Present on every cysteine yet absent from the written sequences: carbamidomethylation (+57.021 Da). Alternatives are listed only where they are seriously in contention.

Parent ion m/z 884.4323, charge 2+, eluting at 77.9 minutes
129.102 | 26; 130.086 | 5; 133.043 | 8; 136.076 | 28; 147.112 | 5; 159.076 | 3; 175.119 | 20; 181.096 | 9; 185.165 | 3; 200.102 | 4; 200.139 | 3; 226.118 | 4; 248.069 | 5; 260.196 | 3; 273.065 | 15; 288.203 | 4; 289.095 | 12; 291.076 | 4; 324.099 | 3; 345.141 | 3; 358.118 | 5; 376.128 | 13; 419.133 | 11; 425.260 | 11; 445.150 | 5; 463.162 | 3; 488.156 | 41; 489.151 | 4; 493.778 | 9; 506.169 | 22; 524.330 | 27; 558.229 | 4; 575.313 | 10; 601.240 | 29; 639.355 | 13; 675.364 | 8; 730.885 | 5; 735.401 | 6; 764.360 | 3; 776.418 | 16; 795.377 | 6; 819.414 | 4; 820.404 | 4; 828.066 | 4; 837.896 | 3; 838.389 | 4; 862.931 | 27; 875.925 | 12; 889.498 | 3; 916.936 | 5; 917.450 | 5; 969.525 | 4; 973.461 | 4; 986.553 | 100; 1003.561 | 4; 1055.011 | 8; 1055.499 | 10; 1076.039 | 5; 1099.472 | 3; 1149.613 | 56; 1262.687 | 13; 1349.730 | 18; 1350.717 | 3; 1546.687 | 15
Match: [+43.0058]-SCQSIYPLHDVHIR
Estimated probability: 0.90
Formula: C76H118N24O23S
Calculated monoisotopic mass: 1766.8522 Da
Precursor error: -1.2 ppm
Backbone bonds with an ion: 13 of 13
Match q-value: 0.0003
Measured neutral mass: 1766.850 Da
Order not fixed by the main ion series: none
Labelled peaks: 175.119 = y1; 288.203 = y2; 425.260 = y3; 524.330 = y4; 639.355 = y5; 776.418 = y6; 889.498 = y7; 986.553 = y8; 493.778 = y8^2; 1149.613 = y9; 575.313 = y9^2; 1262.687 = y10; 1349.730 = y11; 675.364 = y11^2; 819.414 = y13^2; 291.076 = b2; 419.133 = b3; 506.169 = b4; 969.525 = y8-17; 730.885 = y12-17^2; 273.065 = b2-18; 488.156 = b4-18; 601.240 = b5-18; 875.925 = parent-17^2; 289.095 = int(CQ); 358.118 = int(CQS-18); 376.128 = int(CQS); 133.043 = imm. C(cam); 136.076 = imm. Y

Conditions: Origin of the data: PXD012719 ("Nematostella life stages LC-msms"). The biological material was derived from Nematostella vectensis. Proteins were subjected to digestion with trypsin. Acquired on Q Exactive with HCD.